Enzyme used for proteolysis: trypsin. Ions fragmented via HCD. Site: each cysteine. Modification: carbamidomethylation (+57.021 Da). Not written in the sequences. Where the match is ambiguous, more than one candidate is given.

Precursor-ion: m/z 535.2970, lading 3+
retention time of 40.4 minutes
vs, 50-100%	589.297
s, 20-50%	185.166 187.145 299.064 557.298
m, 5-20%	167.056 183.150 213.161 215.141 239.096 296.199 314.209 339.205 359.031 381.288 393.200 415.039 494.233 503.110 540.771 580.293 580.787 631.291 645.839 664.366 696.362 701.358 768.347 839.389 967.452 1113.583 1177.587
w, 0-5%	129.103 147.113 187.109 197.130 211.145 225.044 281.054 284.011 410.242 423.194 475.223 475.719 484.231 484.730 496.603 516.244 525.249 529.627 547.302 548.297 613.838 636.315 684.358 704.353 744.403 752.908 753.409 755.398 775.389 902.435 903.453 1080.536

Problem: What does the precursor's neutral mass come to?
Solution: Take the m/z, subtract 1.00728, multiply what remains by 3, and you get 1602.869 Da.

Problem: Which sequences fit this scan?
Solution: VLTLPLQAHHAM[Oxidation]EK
Probability: 0.99
Also possible: none

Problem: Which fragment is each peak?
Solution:
m/z 147.113: y1+
m/z 423.194: y3+
m/z 494.233: y4+
m/z 631.291: y5+
m/z 768.347: y6+
m/z 839.389: y7+
m/z 967.452: y8+
m/z 484.231: y8++
m/z 1080.536: y9+
m/z 540.771: y9++
m/z 1177.587: y10+
m/z 589.297: y10++
m/z 645.839: y11++
m/z 696.362: y12++
m/z 752.908: y13++
m/z 213.161: b2+
m/z 314.209: b3+
m/z 129.103: y1-H2O+
m/z 704.353: y6-CH4SO+
m/z 775.389: y7-CH4SO+
m/z 903.453: y8-CH4SO+
m/z 475.223: y8-H2O++
m/z 475.719: y8-NH3++
m/z 1113.583: y10-CH4SO+
m/z 557.298: y10-CH4SO++
m/z 580.293: y10-H2O++
m/z 580.787: y10-NH3++
m/z 613.838: y11-CH4SO++
m/z 664.366: y12-CH4SO++
m/z 744.403: y13-NH3++
m/z 296.199: b3-H2O+
m/z 185.166: a2+
m/z 529.627: precursor-NH3+++
m/z 183.150: LP-CO internal
m/z 187.145: LT-CO internal
m/z 197.130: LT-H2O internal
m/z 211.145: LP internal
m/z 215.141: LT internal
m/z 339.205: PLQ internal
m/z 410.242: PLQA internal
m/z 547.302: PLQAH internal
m/z 684.358: PLQAHH internal
m/z 753.409: y13++ isotope

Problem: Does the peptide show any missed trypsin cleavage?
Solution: There are none.

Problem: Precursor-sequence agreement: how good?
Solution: Theoretical m/z 535.2923; mass error +8.7 ppm.

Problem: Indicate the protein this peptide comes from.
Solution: Adiponectin receptor protein 1 (ADIPOR1, Q96A54), residues 66 to 79.